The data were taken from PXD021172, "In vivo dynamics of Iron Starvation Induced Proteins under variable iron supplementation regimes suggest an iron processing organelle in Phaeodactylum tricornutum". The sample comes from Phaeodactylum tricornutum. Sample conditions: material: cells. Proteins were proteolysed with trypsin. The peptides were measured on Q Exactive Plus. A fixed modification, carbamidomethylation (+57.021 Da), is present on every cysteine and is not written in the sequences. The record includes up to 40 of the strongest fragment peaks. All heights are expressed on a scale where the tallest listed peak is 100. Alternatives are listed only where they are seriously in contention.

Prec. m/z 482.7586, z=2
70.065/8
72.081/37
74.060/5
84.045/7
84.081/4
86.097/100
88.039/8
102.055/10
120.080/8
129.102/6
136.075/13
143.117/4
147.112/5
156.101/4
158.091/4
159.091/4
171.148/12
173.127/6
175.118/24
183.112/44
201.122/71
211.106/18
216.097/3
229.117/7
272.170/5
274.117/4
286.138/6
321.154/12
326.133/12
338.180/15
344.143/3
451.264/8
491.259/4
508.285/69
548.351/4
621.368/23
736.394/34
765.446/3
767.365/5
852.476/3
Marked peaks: 175.118 -> y1+, 338.180 -> y2+, 451.264 -> y3+, 508.285 -> y4+, 621.368 -> y5+, 736.394 -> y6+, 229.117 -> b2+, 344.143 -> b3+, 158.091 -> y1-NH3+, 321.154 -> y2-NH3+, 491.259 -> y4-NH3+, 211.106 -> b2-H2O+, 326.133 -> b3-H2O+, 102.055 -> a1+, 201.122 -> a2+, 286.138 -> int(DLG), 72.081 -> immonium V, 84.045 -> immonium E-H2O, 86.097 -> immonium L/I, 88.039 -> immonium D, 136.075 -> immonium Y
Plausible peptides:
1. EVDLGLYR - 0.99
PTMs: none
Share of listed intensity explained: 78%
Bond coverage: 6 of 7
From protein: Tr-type G domain-containing protein (PTTT1_LOCUS51965, A0A8J9X7A6)
Protein positions: 24-31
Organism: Phaeodactylum tricornutum
Measured neutral mass: 963.503 Da
Order not fixed by the main ion series: E1-V2